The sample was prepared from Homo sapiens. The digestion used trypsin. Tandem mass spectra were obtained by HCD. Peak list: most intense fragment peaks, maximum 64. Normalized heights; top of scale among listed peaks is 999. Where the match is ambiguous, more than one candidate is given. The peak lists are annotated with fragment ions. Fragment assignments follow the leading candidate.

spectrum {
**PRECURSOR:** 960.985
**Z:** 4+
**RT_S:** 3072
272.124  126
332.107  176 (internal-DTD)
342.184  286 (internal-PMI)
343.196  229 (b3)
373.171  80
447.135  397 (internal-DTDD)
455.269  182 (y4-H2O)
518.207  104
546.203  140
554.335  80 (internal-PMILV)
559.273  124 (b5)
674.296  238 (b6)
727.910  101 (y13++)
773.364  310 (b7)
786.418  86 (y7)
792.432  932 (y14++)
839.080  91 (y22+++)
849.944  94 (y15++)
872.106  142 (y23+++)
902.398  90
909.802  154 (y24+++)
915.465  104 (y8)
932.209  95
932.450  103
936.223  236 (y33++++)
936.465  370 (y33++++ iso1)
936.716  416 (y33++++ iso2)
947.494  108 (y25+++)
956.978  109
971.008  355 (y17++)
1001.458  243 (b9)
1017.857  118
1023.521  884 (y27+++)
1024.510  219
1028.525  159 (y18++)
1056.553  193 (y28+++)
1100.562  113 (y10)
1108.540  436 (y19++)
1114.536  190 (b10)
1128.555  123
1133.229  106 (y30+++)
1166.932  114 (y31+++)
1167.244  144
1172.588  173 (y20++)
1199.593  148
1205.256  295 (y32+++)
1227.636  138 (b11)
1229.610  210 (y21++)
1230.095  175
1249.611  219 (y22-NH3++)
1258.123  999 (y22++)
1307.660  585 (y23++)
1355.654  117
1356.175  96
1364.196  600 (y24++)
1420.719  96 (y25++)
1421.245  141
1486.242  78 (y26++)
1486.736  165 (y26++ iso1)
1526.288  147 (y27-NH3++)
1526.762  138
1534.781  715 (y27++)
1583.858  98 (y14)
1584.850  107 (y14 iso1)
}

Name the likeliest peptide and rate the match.
- VKDTDDVPMILVGNKC(cam)DLEDERVVGKEQGQNLAR [99%]